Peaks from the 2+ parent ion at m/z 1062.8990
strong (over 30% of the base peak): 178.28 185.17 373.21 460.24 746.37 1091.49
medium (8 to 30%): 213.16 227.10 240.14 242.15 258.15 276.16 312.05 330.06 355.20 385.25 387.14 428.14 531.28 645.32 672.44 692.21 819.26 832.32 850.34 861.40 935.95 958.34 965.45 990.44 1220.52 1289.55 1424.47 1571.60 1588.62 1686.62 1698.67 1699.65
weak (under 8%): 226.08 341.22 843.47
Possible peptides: {"VLQDS[+79.9663]DS[+79.9663]ETEDTNASPEK": "near certain, 99%"}
Precursor error: +0.6 ppm
Bonds covered: 12 of 17
Precursor neutral mass: 2123.783 Da
Residues the ladder does not order: V1-L2, D4-S7, E17-K18
Peak annotations:
276.16 y2
373.21 y3
460.24 y4
531.28 y5
645.32 y6
746.37 y7
861.40 y8
990.44 y9
1091.49 y10
1220.52 y11
213.16 b2
341.22 b3
258.15 y2-18
355.20 y3-18
1289.55 y12-98
1686.62 y15-98
185.17 a2
227.10 internal PE
242.15 internal LQ

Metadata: Species listed for the study: Saccharomyces cerevisiae and Homo sapiens. Recorded for this sample: extract: phosphopeptides (Fe(III)-IMAC enrichment). Instrument for these spectra: Orbitrap Fusion Lumos.